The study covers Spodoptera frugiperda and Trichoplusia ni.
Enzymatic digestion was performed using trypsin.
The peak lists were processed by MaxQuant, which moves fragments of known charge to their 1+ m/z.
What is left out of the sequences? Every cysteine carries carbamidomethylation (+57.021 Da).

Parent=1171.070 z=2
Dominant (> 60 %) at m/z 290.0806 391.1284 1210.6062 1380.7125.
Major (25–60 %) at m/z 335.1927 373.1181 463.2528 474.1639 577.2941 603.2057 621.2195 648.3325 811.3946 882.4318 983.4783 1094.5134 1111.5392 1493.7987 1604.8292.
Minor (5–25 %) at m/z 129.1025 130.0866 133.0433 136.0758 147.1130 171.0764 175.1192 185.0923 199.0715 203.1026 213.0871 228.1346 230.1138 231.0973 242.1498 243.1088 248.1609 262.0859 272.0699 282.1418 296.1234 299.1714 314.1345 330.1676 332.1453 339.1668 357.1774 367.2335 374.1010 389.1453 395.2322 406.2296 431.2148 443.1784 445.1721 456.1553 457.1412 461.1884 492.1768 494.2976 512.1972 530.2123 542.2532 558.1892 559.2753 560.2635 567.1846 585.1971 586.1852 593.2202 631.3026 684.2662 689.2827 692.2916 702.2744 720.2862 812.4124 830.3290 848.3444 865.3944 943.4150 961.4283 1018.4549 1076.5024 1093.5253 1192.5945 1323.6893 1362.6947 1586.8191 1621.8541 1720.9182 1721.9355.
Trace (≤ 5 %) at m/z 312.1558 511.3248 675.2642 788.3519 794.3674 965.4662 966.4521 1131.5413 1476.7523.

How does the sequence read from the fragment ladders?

For the precursor at m/z 1171.070 in charge state 2+, the neutral mass is 2340.125 Da.

y ladder, read from the C-terminal end, beginning with water plus a proton (19.018):
y1 147.1130: +128.0952 = K
y2 248.1609: +101.0479 = T
y3 335.1927: +87.0318 = S
y4 406.2296: +71.0369 = A
y5 463.2528: +57.0232 = G
y6 577.2941: +114.0413 = N
y7 648.3325: +71.0384 = A
y8 811.3946: +163.0621 = Y
y9 882.4318: +71.0372 = A
y10 983.4783: +101.0465 = T
y11 1111.5392: +128.0609 = Q
y12 1210.6062: +99.0670 = V
y13 1323.6893: +113.0831 = L/I
y14 1380.7125: +57.0232 = G
y15 1493.7987: +113.0862 = L/I
y16 1621.8541: +128.0554 = Q
y17 1720.9182: +99.0641 = V
End of the y ladder to MH+: 620.21 = an unassigned stretch

b series, N-terminal residue first, counted from a proton (1.007):
b2 290.0806: +289.0733 = a gap (could be C(+57.02) + E, in either order)
b3 391.1284: +101.0478 = T
b4 492.1768: +101.0484 = T
b5 621.2195: +129.0427 = E
b6 720.2862: +99.0667 = V
b7 848.3444: +128.0582 = Q
b8 961.4283: +113.0839 = L/I
b9 1018.4549: +57.0266 = G
b10 1131.5413: +113.0864 = L/I

Partial sequence: <gap 289.0733>TTEVQLGLVQTAYANGASTK. Each L may be isoleucine.

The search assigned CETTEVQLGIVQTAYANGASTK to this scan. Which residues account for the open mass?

289.0733 Da is C[+57.0215]E, whose residues add up to 289.073.
Whole peptide: calculated 2340.127 Da, measured 2340.125.

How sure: 0.99
Peak identities:
129.1025  y_1-H2O
130.0866  y_1-NH3
133.0433  a_1
136.0758  immonium Y
147.1130  y_1
185.0923  int TT-H2O
203.1026  int TT
213.0871  int ET-H2O
228.1346  int VQ
230.1138  int QT
231.0973  int ET
242.1498  int QL
243.1088  int ANG
248.1609  y_2
262.0859  a_2
272.0699  b_2-H2O
290.0806  b_2
299.1714  int QLG
312.1558  int TEV-H2O
314.1345  int ETT-H2O
330.1676  int TEV
332.1453  int ETT
335.1927  y_3
339.1668  int EVQ-H2O
357.1774  int EVQ
373.1181  b_3-H2O
391.1284  b_3
406.2296  y_4
431.2148  int TTEV
461.1884  int ETTE
463.2528  y_5
474.1639  b_4-H2O
492.1768  b_4
560.2635  y_6-NH3
577.2941  y_6
593.2202  a_5
603.2057  b_5-H2O
621.2195  b_5
631.3026  y_7-NH3
648.3325  y_7
692.2916  a_6
702.2744  b_6-H2O
720.2862  b_6
794.3674  y_8-NH3
811.3946  y_8
830.3290  b_7-H2O
848.3444  b_7
882.4318  y_9
943.4150  b_8-H2O
961.4283  b_8
965.4662  y_10-H2O
966.4521  y_10-NH3
983.4783  y_10
1018.4549  b_9
1093.5253  y_11-H2O
1094.5134  y_11-NH3
1111.5392  y_11
1131.5413  b_10
1192.5945  y_12-H2O
1210.6062  y_12
1323.6893  y_13
1362.6947  y_14-H2O
1380.7125  y_14
1493.7987  y_15
1604.8292  y_16-NH3
1621.8541  y_16
1720.9182  y_17
1721.9355  y_17+i